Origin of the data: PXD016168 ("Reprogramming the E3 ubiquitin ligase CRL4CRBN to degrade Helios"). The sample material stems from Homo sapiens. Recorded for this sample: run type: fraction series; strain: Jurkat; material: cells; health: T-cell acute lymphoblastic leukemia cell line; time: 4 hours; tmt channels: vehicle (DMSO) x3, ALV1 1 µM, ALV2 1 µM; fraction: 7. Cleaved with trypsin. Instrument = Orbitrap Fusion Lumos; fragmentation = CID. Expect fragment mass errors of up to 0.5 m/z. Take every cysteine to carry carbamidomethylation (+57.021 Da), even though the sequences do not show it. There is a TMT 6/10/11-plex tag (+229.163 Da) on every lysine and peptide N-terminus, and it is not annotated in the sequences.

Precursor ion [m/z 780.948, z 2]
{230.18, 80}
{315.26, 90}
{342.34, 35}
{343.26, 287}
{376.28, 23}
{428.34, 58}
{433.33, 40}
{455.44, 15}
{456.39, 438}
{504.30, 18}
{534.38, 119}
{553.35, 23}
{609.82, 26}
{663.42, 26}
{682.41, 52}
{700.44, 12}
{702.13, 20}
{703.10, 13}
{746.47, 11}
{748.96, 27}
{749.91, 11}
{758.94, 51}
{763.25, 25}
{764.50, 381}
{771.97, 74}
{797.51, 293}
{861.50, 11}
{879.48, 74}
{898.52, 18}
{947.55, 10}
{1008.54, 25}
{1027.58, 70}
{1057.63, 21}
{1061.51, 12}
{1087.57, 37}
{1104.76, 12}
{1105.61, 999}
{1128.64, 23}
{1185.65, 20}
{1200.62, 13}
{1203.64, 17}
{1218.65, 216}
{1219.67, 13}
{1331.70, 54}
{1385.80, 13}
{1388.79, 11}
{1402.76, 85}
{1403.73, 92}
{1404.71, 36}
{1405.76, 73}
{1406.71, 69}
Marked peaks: a1+ 315.26; b1+ 343.26; y1+ 376.28; a2+ 428.34; y2+ 433.33; b2+ 456.39; y3+ 534.38; y9++ 609.82; y4+ 663.42; b4+ 682.41; y5-H2O+ 746.47; y5+ 764.50; p-H2O++ 771.97; b5+ 797.51; y6-H2O+ 861.50; y6+ 879.48; b6+ 898.52; y7+ 1008.54; b7+ 1027.58; y8-H2O+ 1087.57; y8+ 1105.61; b8+ 1128.64; b9+ 1185.65; y9-H2O+ 1200.62; y9+ 1218.65; y9+ isotope 1219.67
Proposed sequence: LLPEDTETGK (0.99)
Calculated monoisotopic mass: 1559.8812 Da | Matched intensity: 80% | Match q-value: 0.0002